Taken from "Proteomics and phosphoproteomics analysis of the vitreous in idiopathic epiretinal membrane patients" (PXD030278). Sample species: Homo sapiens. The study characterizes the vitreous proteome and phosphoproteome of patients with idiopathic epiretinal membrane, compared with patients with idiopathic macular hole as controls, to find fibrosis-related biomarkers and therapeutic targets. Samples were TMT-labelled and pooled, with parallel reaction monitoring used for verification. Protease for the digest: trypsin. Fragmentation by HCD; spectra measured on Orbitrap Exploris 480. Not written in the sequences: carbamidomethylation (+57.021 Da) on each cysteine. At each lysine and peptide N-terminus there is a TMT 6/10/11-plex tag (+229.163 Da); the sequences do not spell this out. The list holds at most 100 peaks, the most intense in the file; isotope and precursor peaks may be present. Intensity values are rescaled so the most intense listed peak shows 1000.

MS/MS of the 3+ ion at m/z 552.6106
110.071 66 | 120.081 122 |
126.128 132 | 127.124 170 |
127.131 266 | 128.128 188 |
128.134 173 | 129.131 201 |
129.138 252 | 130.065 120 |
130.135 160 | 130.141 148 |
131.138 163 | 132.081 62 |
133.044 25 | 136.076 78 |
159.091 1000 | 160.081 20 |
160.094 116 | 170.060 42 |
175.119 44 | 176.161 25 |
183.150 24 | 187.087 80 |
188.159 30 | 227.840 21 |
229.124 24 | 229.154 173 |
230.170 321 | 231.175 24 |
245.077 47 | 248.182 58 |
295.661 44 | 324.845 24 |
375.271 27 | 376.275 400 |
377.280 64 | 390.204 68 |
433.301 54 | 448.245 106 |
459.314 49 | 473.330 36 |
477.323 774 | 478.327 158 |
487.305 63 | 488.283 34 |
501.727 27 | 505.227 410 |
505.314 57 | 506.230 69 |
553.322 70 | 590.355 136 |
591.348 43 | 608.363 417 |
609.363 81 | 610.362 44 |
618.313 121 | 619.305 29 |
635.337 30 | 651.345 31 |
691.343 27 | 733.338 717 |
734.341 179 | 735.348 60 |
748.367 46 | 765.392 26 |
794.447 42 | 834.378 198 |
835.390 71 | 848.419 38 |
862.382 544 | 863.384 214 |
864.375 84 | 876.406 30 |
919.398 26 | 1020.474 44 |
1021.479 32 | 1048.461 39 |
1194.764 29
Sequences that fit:
1) CDIDEWMTK (99%)
Mods: only the fixed ones
Molecular formula: C66[13C]8H116N14[15N]2O22S2
Precursor mass error: -0.1 ppm
Cleavages seen: 8 of 8
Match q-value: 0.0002
Observed mass: 1654.810 Da
Stretches of unproven order: none
Peak labels: 159.091 = immonium W, 477.323 = y2, 733.338 = b4, 862.382 = b5, 608.363 = y3, 505.227 = b2, 376.275 = y1, 230.170 = cleaved tag, 127.131 = tag reporter, 129.138 = tag reporter, 863.384 = b5 isotope, 129.131 = tag reporter, 128.128 = tag reporter, 734.341 = b4 isotope, 128.134 = tag reporter, 127.124 = tag reporter, 131.138 = tag reporter, 130.135 = tag reporter, 478.327 = y2 isotope, 130.141 = tag reporter, 590.355 = y3-H2O, 126.128 = tag reporter, 618.313 = b3, 160.094 = immonium W isotope, 609.363 = y3 isotope, 506.230 = b2 isotope, 390.204 = b1, 377.280 = y1 isotope, 735.348 = b4 2nd isotope, 459.314 = y2-H2O, 245.077 = int(DE), 610.362 = y3 2nd isotope, 794.447 = y4, 1048.461 = b6, 133.044 = immonium C(cam), 231.175 = cleaved tag isotope